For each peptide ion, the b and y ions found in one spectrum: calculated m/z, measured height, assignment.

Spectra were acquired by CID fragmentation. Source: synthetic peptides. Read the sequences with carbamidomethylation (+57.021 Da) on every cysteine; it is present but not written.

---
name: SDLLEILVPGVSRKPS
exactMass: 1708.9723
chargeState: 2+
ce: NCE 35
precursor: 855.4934
mzs: [316.150,429.234,558.277,574.331,641.380,671.361,697.922,730.421,754.446,784.445,802.972,811.977,827.473,883.513,926.542,1039.626,1152.710,1281.753,1379.789,1507.921]
intensities: [2,1,5,4,2,11,2,3,11,14,3,2,100,8,18,14,5,3,1,2]
label: ["b3","b4","b5","y5","y12(2+)","b6","y13(2+)","y7","b14(2+)","b7","b15(2+)","y15(2+)","y8","b8","y9","y10","y11","y12","b13","y14"]

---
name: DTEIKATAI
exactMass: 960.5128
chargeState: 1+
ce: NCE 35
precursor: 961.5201
mzs: [346.124,459.209,503.319,587.304,616.403,658.341,745.445,759.388,830.425,846.493]
intensities: [13,22,14,7,12,47,2,55,100,18]
label: ["b3","b4","y5","b5","y6","b6","y7","b7","b8","y8"]

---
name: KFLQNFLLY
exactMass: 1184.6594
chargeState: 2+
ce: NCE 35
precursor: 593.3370
mzs: [182.081,295.165,389.255,408.249,446.258,502.800,517.313,555.318,631.356,669.361,778.425,797.419,891.509,910.503,1004.593]
intensities: [23,33,6,3,13,58,7,4,3,4,9,3,64,1,100]
label: ["y1","y2","b3","y3","b7(2+)","b8(2+)","b4","y4","b5","y5","b6","y6","b7","y7","b8"]

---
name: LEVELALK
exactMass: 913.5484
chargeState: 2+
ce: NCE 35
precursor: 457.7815
mzs: [243.134,260.197,331.234,342.202,444.318,573.361,655.366,672.429,768.450,801.472]
intensities: [42,2,2,4,3,14,2,100,2,8]
label: ["b2","y2","y3","b3","y4","y5","b6","y6","b7","y7"]

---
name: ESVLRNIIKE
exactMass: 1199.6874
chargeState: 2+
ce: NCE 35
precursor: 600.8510
mzs: [217.082,316.150,386.737,429.234,443.279,492.814,527.324,536.330,585.336,616.366,772.468,885.552,984.620]
intensities: [3,14,14,4,44,47,3,46,2,1,100,53,6]
label: ["b2","b3","y6(2+)","b4","y7(2+)","y8(2+)","b9(2+)","y9(2+)","b5","y5","y6","y7","y8"]

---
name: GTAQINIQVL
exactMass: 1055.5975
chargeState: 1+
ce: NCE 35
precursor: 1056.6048
mzs: [471.256,585.299,586.356,698.383,699.440,826.442,827.499,898.536,925.510]
intensities: [3,6,4,35,4,22,3,2,100]
label: ["b5","b6","y5","b7","y6","b8","y7","y8","b9"]

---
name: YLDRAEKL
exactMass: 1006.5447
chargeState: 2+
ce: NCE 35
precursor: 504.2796
mzs: [260.197,277.155,308.692,366.206,374.685,389.239,392.182,422.748,438.732,460.277,548.283,616.378,619.320,731.405,748.362,844.489,876.457]
intensities: [15,18,3,3,3,3,10,10,38,3,6,18,10,44,100,5,15]
label: ["y2","b2","y5(2+)","y6(2+)","b6(2+)","y3","b3","y7(2+)","b7(2+)","y4","b4","y5","b5","y6","b6","y7","b7"]

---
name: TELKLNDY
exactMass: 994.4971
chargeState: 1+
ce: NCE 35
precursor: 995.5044
mzs: [344.182,472.277,524.235,585.361,652.330,699.404,765.414,814.430]
intensities: [10,12,5,44,26,23,53,100]
label: ["b3","b4","y4","b5","y5","b6","y6","b7"]

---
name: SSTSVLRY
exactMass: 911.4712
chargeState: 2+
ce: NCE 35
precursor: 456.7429
mzs: [175.071,182.081,276.119,338.182,363.151,366.206,369.711,451.266,462.219,550.335,575.304,637.367,731.405,738.414]
intensities: [19,48,59,33,7,26,37,100,15,37,11,52,85,52]
label: ["b2","y1","b3","y2","b4","b7(2+)","y6(2+)","y3","b5","y4","b6","y5","b7","y6"]

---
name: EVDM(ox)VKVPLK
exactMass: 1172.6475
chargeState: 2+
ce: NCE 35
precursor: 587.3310
mzs: [229.118,260.197,344.145,357.250,359.676,415.762,456.318,457.736,473.276,491.181,514.278,522.810,683.481,718.344,817.412,830.517,914.465,945.544,1027.549]
intensities: [6,10,2,96,2,22,53,12,100,14,4,39,20,6,59,10,4,22,35]
label: ["b2","y2","b3","y3","b6(2+)","y7(2+)","y4","b8(2+)","y8(2+)","b4","b9(2+)","y9(2+)","y6","b6","b7","y7","b8","y8","b9"]

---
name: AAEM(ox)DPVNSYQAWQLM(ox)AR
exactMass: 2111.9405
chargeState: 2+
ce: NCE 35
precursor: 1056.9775
mzs: [393.191,419.159,506.276,534.186,631.239,634.334,635.306,730.308,790.388,820.413,844.351,847.901,891.451,921.419,931.383,985.940,1019.509,1021.459,1094.446,1182.572,1222.505,1269.604,1293.542,1383.647,1479.621,1482.716,1579.769,1607.679,1694.796,1720.764,1867.799,1938.836]
intensities: [22,6,43,35,4,82,26,47,24,100,35,5,91,18,23,28,80,19,19,47,36,65,47,72,49,7,75,21,14,16,7,7]
label: ["y3","b4","y4","b5","b6","y5","y10(2+)","b7","y13(2+)","y6","b8","y14(2+)","y7","y15(2+)","b9","y16(2+)","y8","y17(2+)","b10","y9","b11","y10","b12","y11","b13","y12","y13","b14","y14","b15","b16","b17"]

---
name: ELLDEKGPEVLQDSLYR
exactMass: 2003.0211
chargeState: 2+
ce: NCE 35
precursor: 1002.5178
mzs: [338.182,451.266,471.245,497.272,538.298,555.787,561.793,600.288,610.320,612.330,638.830,653.325,676.359,702.878,728.383,733.872,767.399,781.384,785.404,824.912,881.455,882.457,894.468,915.462,937.997,993.536,1110.568,1122.579,1219.632,1223.652,1276.653,1351.710,1404.748,1466.737,1533.791,1648.818,1829.917]
intensities: [4,2,3,2,21,2,2,4,2,2,3,7,2,19,5,2,38,11,6,7,10,1,19,3,99,100,5,3,34,3,86,2,14,10,3,3,2]
label: ["y2","y3","b4","y8(2+)","y4","b10(2+)","y9(2+)","b5","y10(2+)","b11(2+)","y11(2+)","y5","b12(2+)","y12(2+)","b6","b13(2+)","y13(2+)","y6","b7","y14(2+)","y15(2+)","b8","y7","b16(2+)","y16(2+)","y8","b10","y9","y10","b11","y11","b12","y12","b13","y13","y14","b16"]